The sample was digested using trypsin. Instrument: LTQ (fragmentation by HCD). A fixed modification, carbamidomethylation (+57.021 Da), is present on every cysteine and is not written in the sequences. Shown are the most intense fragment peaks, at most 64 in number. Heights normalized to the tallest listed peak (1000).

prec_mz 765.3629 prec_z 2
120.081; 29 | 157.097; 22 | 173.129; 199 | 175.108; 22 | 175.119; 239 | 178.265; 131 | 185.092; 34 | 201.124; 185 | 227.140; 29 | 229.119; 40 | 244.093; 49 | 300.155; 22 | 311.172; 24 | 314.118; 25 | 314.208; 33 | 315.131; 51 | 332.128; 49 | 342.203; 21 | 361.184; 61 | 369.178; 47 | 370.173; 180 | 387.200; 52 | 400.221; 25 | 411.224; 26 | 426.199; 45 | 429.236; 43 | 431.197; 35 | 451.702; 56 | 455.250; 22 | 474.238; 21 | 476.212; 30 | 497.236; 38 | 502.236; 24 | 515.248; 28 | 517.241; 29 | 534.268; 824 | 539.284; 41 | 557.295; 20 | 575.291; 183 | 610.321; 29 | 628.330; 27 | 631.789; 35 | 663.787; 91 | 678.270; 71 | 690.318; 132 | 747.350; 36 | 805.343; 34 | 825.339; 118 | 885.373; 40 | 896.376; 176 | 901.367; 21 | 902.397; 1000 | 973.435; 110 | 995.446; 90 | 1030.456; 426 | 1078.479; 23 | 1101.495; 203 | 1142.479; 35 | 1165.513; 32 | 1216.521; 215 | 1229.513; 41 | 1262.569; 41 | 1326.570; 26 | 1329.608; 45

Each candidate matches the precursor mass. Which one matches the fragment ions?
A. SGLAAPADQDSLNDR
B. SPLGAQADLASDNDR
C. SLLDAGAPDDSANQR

C, that is, SLLDAGAPDDSANQR.

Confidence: 99%
Ions assigned:
902.397 y8
1030.456 y10
175.119 y1
1216.521 y12
1101.495 y11
173.129 a2
201.124 b2
575.291 y5
690.318 y6
973.435 y9
451.702 y8++
315.131 DAGA internal
244.093 DAG internal
1329.608 y13
429.236 b4
539.284 b6-H2O
229.119 LD internal
885.373 y8-NH3
805.343 y7
314.208 b3
610.321 b7-H2O
628.330 b7
411.224 b4-H2O
300.155 LDA internal
342.203 LLD internal
557.295 b6